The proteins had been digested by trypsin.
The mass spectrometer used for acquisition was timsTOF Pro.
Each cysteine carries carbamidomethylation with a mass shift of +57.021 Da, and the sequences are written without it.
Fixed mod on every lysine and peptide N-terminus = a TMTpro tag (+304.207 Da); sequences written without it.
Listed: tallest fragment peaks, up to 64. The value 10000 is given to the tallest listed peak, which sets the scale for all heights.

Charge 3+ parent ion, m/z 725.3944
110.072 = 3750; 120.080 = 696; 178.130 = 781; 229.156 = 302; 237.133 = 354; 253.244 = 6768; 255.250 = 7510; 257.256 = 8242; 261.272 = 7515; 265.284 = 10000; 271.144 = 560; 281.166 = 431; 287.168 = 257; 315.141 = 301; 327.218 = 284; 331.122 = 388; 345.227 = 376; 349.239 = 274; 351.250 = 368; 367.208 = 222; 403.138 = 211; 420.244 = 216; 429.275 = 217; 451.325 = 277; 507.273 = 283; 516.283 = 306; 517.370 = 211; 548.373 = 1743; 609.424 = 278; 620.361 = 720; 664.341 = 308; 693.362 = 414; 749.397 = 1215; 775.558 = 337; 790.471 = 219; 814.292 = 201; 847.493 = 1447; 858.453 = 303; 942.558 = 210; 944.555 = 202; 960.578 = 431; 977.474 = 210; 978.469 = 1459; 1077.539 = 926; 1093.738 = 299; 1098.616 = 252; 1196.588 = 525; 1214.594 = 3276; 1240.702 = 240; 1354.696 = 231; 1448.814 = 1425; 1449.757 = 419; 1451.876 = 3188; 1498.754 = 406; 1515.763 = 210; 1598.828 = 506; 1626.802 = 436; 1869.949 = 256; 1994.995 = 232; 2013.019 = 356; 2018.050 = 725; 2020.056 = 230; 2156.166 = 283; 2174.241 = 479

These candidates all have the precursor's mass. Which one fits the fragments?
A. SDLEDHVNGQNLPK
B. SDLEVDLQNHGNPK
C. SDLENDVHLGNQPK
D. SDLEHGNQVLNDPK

C (SDLENDVHLGNQPK). Ion matches (b and y): 8 for A, 7 for B, 14 for C and 6 for D.

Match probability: 99%
Fragment assignments: H immonium 110.07, y1 451.33, b2 507.27, y2 548.37, b3 620.36, b9^2 664.34, b4 749.40, y4 790.47, y5 847.49, y6 960.58, b6 978.47, b7 1077.54, b8-H2O 1196.59, b8 1214.59, b11 1498.75, b12 1626.80